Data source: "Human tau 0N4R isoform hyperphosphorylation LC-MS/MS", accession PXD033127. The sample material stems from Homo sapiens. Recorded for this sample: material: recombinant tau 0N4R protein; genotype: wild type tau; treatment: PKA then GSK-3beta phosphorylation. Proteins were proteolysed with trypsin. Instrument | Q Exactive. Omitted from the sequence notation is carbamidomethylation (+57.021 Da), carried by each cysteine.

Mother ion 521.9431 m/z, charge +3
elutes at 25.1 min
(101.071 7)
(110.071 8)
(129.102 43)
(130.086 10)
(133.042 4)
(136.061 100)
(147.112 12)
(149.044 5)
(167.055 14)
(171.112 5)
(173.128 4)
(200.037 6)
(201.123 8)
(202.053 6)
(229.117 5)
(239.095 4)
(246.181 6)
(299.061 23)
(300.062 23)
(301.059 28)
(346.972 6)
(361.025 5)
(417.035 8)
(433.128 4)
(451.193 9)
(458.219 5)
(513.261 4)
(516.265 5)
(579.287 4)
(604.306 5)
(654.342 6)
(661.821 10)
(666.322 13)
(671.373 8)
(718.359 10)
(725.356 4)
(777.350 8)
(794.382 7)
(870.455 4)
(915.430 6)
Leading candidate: KLDLSNVQSKCGSK
Assignment confidence: 99%
Modified residues: only the fixed ones
Theoretical neutral mass: 1562.8086 Da
Mass error: -0.7 ppm
Bond coverage: 9 of 13
Protein's organism: Homo sapiens
Matched peaks:
129.102,y1-H2O
666.322,y6
147.112,y1
718.359,y13 2+
130.086,y1-NH3
661.821,y12 2+
451.193,y4
671.373,b6
777.350,y7-NH3
101.071,imm. Q
794.382,y7
654.342,b6-NH3
604.306,y11 2+
516.265,parent-NH3 3+
579.287,y5
133.042,imm. C(cam)